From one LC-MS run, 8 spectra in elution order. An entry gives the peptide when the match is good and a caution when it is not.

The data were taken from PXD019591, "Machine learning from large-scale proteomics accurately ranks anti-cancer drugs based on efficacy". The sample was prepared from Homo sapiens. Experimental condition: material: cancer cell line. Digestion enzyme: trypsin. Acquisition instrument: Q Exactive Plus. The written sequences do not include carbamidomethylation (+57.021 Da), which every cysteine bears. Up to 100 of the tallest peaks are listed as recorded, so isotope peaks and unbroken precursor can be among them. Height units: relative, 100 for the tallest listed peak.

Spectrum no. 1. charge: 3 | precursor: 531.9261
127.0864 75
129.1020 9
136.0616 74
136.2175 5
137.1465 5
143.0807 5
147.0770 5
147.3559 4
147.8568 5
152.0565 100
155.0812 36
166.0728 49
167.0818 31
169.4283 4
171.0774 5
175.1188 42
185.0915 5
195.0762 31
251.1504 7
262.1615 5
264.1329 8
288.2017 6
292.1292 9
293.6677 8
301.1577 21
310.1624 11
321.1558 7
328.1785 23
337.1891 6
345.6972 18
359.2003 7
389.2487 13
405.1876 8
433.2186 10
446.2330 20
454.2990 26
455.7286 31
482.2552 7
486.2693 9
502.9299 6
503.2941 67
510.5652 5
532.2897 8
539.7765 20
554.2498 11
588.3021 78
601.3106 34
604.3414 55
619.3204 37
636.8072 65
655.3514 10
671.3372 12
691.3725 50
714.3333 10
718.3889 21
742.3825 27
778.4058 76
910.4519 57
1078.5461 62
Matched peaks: y1 +R 175.1188; y2 +L 288.2017; y3 +T 389.2487; y4 +N 503.2941; y5 +T 604.3414; y6 +S 691.3725; y7 +S 778.4058; y4-NH3 486.2693; y5-H2O++ 293.6677; y6-H2O++ 337.1891; b2-H3PO4 167.0818; b4-H3PO4 405.1876; b6-H3PO4 619.3204; b6-H3PO4++ 310.1624; b7-H3PO4 718.3889
Best candidate: S[Phospho]PTHLTVSSTNTLR (0.90)
Monoisotopic mass: 1592.7560 Da; Residues the ladder does not order: S1-V7

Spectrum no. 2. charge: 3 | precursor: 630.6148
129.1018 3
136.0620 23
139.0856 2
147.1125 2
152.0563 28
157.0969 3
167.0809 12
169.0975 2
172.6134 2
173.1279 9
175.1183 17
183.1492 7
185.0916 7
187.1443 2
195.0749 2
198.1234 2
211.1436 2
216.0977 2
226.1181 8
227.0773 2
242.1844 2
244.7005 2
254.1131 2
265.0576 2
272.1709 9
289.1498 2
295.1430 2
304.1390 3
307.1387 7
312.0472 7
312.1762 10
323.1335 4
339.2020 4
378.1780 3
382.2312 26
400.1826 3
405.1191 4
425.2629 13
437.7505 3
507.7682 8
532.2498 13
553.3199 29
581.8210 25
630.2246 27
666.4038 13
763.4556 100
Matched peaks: y1 +R 175.1183; y2 +H 312.1762; y3 +I 425.2629; y4 +Q 553.3199; y5 +L 666.4038; y6 +P 763.4556; y6++ 382.2312; y10++ 581.8210; y7-NH3++ 437.7505; b4-H3PO4 405.1191; int PS-CO 157.0969; int PS-H2O 167.0809; int PL-CO 183.1492; int PS 185.0916; int PQ-CO 198.1234; int PL 211.1436; int SQ 216.0977; int PQ 226.1181; int S[Phospho]P 265.0576; int QPL 339.2020; int QPSS 400.1826
Best candidate: AS[Phospho]PS[Phospho]PQPSSQPLQIHR (0.98)
Monoisotopic mass: 1888.8234 Da; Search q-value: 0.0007; Residues the ladder does not order: A1-Q6, P7-Q10

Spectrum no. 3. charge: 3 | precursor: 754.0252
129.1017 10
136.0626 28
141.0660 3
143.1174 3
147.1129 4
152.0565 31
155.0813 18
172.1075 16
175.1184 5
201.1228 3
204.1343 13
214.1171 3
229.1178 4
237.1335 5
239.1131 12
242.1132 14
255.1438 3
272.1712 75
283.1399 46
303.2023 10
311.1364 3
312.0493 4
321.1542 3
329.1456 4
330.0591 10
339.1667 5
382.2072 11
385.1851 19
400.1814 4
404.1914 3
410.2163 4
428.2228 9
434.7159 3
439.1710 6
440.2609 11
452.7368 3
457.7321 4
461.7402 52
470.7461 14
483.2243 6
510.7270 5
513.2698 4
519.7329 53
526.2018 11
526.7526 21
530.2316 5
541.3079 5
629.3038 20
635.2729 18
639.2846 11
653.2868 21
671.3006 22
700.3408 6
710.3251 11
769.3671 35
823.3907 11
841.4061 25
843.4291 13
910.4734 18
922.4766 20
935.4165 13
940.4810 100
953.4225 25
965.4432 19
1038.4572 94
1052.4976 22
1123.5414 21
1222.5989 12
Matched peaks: y1 +R 175.1184; y2 +P 272.1712; y3 +S[Phospho] 439.1710; y4 +S 526.2018; y5 +L 639.2846; y6 +A 710.3251; y10 1038.4572; y10++ 519.7329; b10 841.4061; b13 +PGQ 1123.5414; b14 +V 1222.5989; y2-NH3 255.1438; y4-H3PO4 428.2228; y5-H3PO4 541.3079; y5-H2O++ 311.1364; y9-H3PO4 843.4291; y10-H3PO4 940.4810; y10-H3PO4++ 470.7461; y10-H2O++ 510.7270; y13-NH3++ 653.2868; b10-H2O 823.3907; a2 143.1174; int PG 155.0813; int LS 201.1228; int GPS 242.1132; int PGQ 283.1399; int GPSS 329.1456; int PGPS 339.1667; int PGQV 382.2072; int PGSSA 400.1814
Best candidate: VAPGPSSGSTPGQVPGSSALSS[Phospho]PR (0.90)
Monoisotopic mass: 2259.0533 Da; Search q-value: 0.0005; Residues the ladder does not order: V1-T10, P11-Q13, P15-S18

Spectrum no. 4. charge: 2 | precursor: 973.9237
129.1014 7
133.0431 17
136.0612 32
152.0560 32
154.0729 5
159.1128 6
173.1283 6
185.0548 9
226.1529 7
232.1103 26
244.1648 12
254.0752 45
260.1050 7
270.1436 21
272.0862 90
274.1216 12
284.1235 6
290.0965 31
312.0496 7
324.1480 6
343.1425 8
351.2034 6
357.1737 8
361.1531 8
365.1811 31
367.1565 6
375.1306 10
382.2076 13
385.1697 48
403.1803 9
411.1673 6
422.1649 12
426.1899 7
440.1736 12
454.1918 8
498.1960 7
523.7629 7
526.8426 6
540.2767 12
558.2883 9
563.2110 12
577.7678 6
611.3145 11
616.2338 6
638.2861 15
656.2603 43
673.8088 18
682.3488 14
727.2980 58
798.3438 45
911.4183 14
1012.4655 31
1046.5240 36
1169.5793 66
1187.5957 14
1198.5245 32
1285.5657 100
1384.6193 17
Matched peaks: y2 +PK 244.1648; y3 +S[Phospho] 411.1673; y4 +S 498.1960; y6 +GT 656.2603; y7 +A 727.2980; y8 +A 798.3438; y9 +L 911.4183; y10 +T 1012.4655; y12 +GE 1198.5245; y13 +S 1285.5657; y14 +V 1384.6193; b3 +DSS 290.0965; b4 +L 403.1803; b5 +C 563.2110; y1-H2O 129.1014; y2-H2O 226.1529; y6-H3PO4 558.2883; y13-H3PO4 1187.5957; b2-H2O 185.0548; b3-H2O 272.0862; b4-H2O 385.1697; int CV-CO 232.1103; int CV 260.1050; int LC 274.1216; int SLC-H2O 343.1425; int SLC 361.1531; imm. C(cam) 133.0431
Best candidate: DSSLCVSGETLAAGTSS[Phospho]PK (0.90); DSSLCVSGETLAAGTS[Phospho]SPK (0.05)
The doubt is over which residue is modified.
Monoisotopic mass: 1945.8340 Da; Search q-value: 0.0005; Residues the ladder does not order: D1-S3, G8-E9, G14-T15, P18-K19

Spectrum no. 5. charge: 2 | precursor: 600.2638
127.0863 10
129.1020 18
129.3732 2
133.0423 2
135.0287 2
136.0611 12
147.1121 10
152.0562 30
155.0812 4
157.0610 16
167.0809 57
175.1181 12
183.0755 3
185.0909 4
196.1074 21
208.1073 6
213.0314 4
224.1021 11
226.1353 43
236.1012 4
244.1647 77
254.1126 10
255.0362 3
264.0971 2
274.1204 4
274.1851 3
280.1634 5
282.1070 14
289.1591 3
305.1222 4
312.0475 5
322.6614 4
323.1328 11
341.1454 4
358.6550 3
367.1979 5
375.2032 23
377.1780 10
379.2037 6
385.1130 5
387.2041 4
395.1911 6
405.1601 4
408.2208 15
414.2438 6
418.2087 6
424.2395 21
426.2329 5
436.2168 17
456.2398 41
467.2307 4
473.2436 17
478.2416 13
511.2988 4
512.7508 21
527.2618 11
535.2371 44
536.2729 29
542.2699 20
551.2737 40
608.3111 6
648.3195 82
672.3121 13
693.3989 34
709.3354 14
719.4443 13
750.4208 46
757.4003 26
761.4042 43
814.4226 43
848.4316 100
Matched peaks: y1 +K 147.1121; y2 +P 244.1647; y3 +M 375.2032; y4 +C 535.2371; y5 +I 648.3195; y6 +I 761.4042; y7 +S 848.4316; y8++ +P 473.2436; b2 +SS[Phospho] 255.0362; y1-H2O 129.1020; b2-H3PO4 157.0610; b3-H3PO4 254.1126; b4-H3PO4 341.1454; prec-H3PO4++ 551.2737; int IIC 387.2041; int ICM 405.1601; imm. C(cam) 133.0423
Best candidate: SS[Phospho]PSIICMPK (0.60); S[Phospho]SPSIICMPK (0.35)
The doubt is over which residue is modified.

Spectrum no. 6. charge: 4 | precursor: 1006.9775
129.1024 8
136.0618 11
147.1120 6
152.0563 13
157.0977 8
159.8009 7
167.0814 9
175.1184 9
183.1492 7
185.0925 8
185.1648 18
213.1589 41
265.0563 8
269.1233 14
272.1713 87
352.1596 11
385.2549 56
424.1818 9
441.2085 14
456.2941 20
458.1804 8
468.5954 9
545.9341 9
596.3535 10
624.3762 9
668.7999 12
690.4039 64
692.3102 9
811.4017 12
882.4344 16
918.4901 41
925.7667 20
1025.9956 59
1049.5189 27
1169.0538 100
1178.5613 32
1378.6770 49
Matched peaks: y1 +R 175.1184; y2 +P 272.1713; y3 +I 385.2549; y4 +A 456.2941; y6 +PH 690.4039; y8 +NN 918.4901; y9 +M 1049.5189; y10 +E 1178.5613; y12 +SL 1378.6770; y22++ 1169.0538; b2 +IV 213.1589; b7-H2O 624.3762; a2 185.1648; int VG-CO 129.1024; int VG 157.0977; int PS-H2O 167.0814; int PS 185.0925; int PS[Phospho] 265.0563; int PGN 269.1233; int PGNTA 441.2085
Best candidate: IVVGSSVAPGNTAPS[Phospho]PSSPTSPTSDATTSLEMNNPHAIPR (0.35); IVVGSSVAPGNTAPSPSS[Phospho]PTSPTSDATTSLEMNNPHAIPR (0.20); IVVGSS[Phospho]VAPGNTAPSPSSPTSPTSDATTSLEMNNPHAIPR (0.10); IVVGS[Phospho]SVAPGNTAPSPSSPTSPTSDATTSLEMNNPHAIPR (0.10); something else (0.25)
The doubt is over which residue is modified.

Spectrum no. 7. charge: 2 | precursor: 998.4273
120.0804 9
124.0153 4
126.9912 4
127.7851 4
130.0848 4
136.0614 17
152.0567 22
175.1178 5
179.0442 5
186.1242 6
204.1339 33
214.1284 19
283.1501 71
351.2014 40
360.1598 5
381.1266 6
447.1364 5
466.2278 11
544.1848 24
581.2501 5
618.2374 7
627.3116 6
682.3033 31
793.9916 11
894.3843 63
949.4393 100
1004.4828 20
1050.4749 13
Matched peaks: y2 +GK 204.1339; y3 +F 351.2014; y4 +D 466.2278; y5 +D 581.2501; y6 +T 682.3033; y8 +PD 894.3843; b2 +RG 214.1284; b3 +S[Phospho] 381.1266; y1-NH3 130.0848; y2-H2O 186.1242; b3-H3PO4 283.1501; b6-H2O 618.2374; b10-H3PO4 1004.4828; prec-H3PO4++ 949.4393; int DTDD 447.1364; int PDTDD 544.1848; imm. F 120.0804
Best candidate: RGS[Phospho]PSAAFTFPDTDDFGK (0.90)
Monoisotopic mass: 1994.8411 Da; Residues the ladder does not order: R1-G2, P4-F10, P11-D12, G17-K18

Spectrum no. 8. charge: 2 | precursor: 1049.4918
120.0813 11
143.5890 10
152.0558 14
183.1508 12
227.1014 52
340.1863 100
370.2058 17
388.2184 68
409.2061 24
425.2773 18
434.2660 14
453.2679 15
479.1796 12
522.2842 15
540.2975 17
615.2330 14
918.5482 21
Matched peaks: y4 388.2184; b3 +IPE 340.1863; b4 +I 453.2679; b5 +S 540.2975; y4-H2O 370.2058; b5-H2O 522.2842; a2 183.1508; a4 425.2773; int PE 227.1014
Best candidate: IPEISIQDM[Oxidation]TAQVTS[Phospho]PSGK (0.55); something else (0.45)